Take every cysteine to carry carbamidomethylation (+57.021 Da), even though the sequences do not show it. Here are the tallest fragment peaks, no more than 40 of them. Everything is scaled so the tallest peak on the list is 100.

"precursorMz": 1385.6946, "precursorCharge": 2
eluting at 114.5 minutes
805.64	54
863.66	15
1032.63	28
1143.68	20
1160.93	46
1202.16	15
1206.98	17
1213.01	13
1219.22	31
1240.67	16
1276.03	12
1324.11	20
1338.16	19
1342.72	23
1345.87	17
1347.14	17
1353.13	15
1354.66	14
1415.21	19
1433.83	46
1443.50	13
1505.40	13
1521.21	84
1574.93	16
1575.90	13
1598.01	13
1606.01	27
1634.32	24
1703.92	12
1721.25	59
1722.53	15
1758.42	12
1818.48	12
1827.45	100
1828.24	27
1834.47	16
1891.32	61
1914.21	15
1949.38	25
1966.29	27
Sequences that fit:
* IDFLNNYGLSLSSSVQQVSWQATGR	good
PTMs: none | Matched intensity: 48% | Backbone bonds with an ion: 8 of 24 | Protein: Apolipoprotein B (APOB, A0A8V0XV56) | Species: Gallus gallus | Observed mass: 2769.375 Da
Annotation: 805.64 y7 | 1160.93 y10 | 1347.14 y12 | 1433.83 y13 | 1521.21 y14 | 1634.32 y15 | 1721.25 y16 | 1891.32 y18 | 1338.16 b12 | 1966.29 b18 | 863.66 b7-NH3 | 1949.38 b18-NH3 | 1032.63 y9 or b9-H2O

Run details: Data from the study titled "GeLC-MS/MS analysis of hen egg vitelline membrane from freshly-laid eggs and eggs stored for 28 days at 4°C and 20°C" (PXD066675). Taxonomy: Gallus gallus. Recorded for this sample: strain: Lohmann Tradition laying hens; material: egg vitelline membrane; time: 0 days (freshly laid); treatment: none (freshly laid). The protein sample was treated with trypsin for digestion. Which instrument? LTQ Orbitrap Velos. Fragment masses are of low resolution, good to about 0.5 m/z.